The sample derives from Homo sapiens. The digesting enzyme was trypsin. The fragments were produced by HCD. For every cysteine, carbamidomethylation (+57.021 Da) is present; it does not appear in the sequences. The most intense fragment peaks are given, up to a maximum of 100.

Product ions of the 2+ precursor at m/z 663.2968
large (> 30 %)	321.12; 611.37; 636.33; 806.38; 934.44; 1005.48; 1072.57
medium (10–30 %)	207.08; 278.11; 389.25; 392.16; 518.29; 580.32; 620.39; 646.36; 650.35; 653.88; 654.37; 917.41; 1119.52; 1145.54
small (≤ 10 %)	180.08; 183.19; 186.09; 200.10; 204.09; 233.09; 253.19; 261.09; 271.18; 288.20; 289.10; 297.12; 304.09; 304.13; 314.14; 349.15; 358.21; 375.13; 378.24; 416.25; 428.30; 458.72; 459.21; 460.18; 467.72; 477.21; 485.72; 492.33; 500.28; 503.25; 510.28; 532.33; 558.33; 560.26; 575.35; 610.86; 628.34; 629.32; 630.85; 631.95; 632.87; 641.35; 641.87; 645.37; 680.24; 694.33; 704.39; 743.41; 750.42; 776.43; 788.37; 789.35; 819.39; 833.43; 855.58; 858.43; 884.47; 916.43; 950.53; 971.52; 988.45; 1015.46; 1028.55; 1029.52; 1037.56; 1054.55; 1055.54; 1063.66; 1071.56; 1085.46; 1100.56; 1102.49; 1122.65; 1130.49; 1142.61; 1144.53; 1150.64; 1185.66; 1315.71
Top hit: (carb)-YNAQCQETIR [99%]
Modifications: carbamylation on the N-terminus
Error: -3.0 ppm
Matched intensity: 44%
Backbone bonds with an ion: 8 of 9
Protein: Midkine (MDK, P21741)
Position in protein: 112-121
Protein's organism: Homo sapiens
Neutral mass: 1324.579 Da
Order taken from the database: I9-R10
Fragment assignments: 186.09 int(NA) | 200.10 int(AQ) | 207.08 b(1) | 271.18 y(2)-17 | 288.20 y(2) | 289.10 int(QC) | 304.09 b(2)-17 | 314.14 int(NAQ) | 321.12 b(2) | 375.13 b(3)-17 | 389.25 y(3) | 392.16 b(3) | 458.72 y(7)-18^2+ | 459.21 y(7)-17^2+ | 467.72 y(7)^2+ | 500.28 y(4)-18 | 518.29 y(4) | 560.26 y(9)^2+ | 628.34 y(5)-18 | 629.32 y(5)-17 | 646.36 y(5) | 680.24 b(5) | 788.37 y(6)-18 | 789.35 y(6)-17 | 806.38 y(6) | 916.43 y(7)-18 | 917.41 y(7)-17 | 934.44 y(7) | 988.45 y(8)-17 | 1005.48 y(8) | 1102.49 y(9)-17 | 1119.52 y(9)